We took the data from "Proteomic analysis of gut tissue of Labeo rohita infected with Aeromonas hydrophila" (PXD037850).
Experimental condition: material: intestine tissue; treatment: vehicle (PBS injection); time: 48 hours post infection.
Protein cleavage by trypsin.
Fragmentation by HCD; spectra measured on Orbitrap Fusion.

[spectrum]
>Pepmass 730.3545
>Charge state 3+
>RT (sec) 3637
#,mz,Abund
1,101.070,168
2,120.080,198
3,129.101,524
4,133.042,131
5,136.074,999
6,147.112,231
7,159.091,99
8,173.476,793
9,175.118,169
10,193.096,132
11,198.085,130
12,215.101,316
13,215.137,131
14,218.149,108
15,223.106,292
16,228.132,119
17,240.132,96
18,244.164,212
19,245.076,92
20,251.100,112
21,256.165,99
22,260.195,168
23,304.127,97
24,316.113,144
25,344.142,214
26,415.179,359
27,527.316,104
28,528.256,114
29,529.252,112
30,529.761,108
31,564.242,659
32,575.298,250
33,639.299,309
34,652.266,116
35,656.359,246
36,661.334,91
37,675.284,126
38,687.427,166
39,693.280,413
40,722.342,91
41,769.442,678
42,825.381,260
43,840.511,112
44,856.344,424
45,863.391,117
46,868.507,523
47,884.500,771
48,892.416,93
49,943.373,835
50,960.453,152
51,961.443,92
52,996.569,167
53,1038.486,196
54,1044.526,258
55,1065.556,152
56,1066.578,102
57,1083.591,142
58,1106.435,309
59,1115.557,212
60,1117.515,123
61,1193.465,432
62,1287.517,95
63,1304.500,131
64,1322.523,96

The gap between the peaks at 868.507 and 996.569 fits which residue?
The residue matching the gap of 128.062 is glutamine (Q), residue mass 128.059.

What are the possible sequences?
#1 KIIGDELVQSYSYEGC(cam)EAK	0.99

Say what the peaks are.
{"imm(Q)": 101.070, "y_1-H2O+": 129.101, "imm(C(cam))": 133.042, "imm(Y)": 136.074, "y_1+": 147.112, "y_2+": 218.149, "SY-CO internal": 223.106, "VQ internal": 228.132, "DE internal": 245.076, "SY internal": 251.100, "IGDE internal": 415.179, "b_5+": 527.316, "y_5+": 564.242, "y_11-H2O++": 652.266, "b_6+": 656.359, "y_6+": 693.280, "b_7+": 769.442, "a_8+": 840.511, "y_7+": 856.344, "b_8+": 868.507, "y_8+": 943.373, "b_9+": 996.569, "b_10-NH3+": 1066.578, "b_10+": 1083.591, "y_9+": 1106.435, "y_10+": 1193.465, "y_11-NH3+": 1304.500}

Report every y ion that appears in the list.
y1, y2, y5, y6, y7, y8, y9 and y10.

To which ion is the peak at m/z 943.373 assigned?
The peak at m/z 943.373 belongs to y_8+, i.e. the last 8 residues (SYEGCEAK), charge 1+.

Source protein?
Fatty acid-binding protein, intestinal (ROHU_029662, A0A498LJ11), residues 1277 to 1295; number of other genes with the same peptide: 1.